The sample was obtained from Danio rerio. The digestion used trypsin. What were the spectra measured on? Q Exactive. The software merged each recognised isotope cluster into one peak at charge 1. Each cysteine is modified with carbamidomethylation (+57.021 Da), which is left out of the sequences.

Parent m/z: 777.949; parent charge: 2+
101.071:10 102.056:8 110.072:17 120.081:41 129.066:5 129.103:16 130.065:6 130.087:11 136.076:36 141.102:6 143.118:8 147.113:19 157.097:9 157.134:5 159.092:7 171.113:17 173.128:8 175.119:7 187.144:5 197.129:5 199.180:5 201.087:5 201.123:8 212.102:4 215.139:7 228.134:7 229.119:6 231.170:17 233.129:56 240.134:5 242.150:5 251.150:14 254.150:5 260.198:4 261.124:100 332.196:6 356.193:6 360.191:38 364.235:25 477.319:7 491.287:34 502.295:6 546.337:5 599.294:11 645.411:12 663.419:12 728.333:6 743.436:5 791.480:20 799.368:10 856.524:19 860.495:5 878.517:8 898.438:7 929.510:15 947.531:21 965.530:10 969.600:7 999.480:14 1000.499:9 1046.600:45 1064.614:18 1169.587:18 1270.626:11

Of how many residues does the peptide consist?
Its length is 14 residues.

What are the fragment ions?
101.07: imm Q, 110.07: imm H, 136.08: imm Y, 231.17: y2, 251.15: b2, 360.19: int. VPY, 364.24: b3, 477.32: b4, 491.29: y4, 546.34: b5-H2O, 645.41: b6-H2O, 663.42: b6, 791.48: b7, 860.50: b8-H2O, 878.52: b8, 947.53: b9-H2O, 1046.60: b10-H2O, 1064.61: b10

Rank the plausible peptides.
1. IHLLSVQSSVPYVL [very high, 99%]

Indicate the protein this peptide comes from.
Fgg protein (fgg, Q7ZVG7), residues 253 to 266.

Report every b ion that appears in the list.
b2, b3, b4, b6, b7, b8 and b10.

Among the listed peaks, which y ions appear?
y2 and y4.

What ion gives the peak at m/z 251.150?
m/z 251.150 = b2; the first 2 residues (IH), charge 1+.